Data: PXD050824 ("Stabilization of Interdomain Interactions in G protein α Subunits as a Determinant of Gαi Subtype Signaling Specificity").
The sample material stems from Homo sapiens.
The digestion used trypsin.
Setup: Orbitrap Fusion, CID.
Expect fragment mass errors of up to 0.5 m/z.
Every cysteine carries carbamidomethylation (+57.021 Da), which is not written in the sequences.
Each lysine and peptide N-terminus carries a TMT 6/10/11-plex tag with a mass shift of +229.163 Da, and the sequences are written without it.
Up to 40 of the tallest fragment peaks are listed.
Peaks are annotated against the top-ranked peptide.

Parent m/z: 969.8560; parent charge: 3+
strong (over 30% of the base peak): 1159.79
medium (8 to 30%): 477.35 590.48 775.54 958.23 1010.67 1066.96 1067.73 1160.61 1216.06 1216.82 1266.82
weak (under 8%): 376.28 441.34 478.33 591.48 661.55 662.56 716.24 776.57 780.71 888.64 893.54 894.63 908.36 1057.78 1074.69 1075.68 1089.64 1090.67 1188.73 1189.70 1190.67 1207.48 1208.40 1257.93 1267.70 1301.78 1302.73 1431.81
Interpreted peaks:
mz,ion
376.28,y1
477.35,y2
478.33,y2 M+1
590.48,y3
591.48,y3 M+1
661.55,y4
775.54,y5
776.57,y5 M+1
888.64,y6
1010.67,b16(2+)
1066.96,b17(2+)
1074.69,y8
1075.68,y8 M+1
1159.79,b19(2+)
1189.70,b9
1190.67,b9 M+1
1216.06,b20(2+)
1266.82,b21(2+)
1302.73,b10
1431.81,b11
Candidate sequences:
* LFN(deam)DSSPVVLEESWDALNAITK: 0.70